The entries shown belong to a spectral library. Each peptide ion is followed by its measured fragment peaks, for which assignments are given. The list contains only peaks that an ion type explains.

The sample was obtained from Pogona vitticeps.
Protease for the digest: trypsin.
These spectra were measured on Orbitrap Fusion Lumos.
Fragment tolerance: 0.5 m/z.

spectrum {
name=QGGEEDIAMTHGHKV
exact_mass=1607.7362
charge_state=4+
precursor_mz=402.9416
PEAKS
(229.20,0.064) y(2)-NH3
(246.18,0.106) y(2)
(289.28,0.149) y(5)(2+)
(339.84,0.202) y(6)(2+)
(354.08,0.141) b(4)-H2O
(355.18,0.193) b(4)-NH3
(372.14,0.182) b(4)
(373.17,0.059) b(4) 13C
(405.39,0.335) y(7)(2+)
(440.86,1.000) y(8)(2+)
(466.17,0.072) b(9)(2+)
(483.23,0.148) b(5)-H2O
(501.30,0.126) b(5)
(577.37,0.135) y(5)
(598.22,0.385) b(6)-H2O
(616.24,0.298) b(6)
(619.33,0.543) y(11)(2+)
(678.36,0.276) y(6)
(809.42,0.108) y(7)
(880.50,0.094) y(8)
}
Confidence in the match: 99%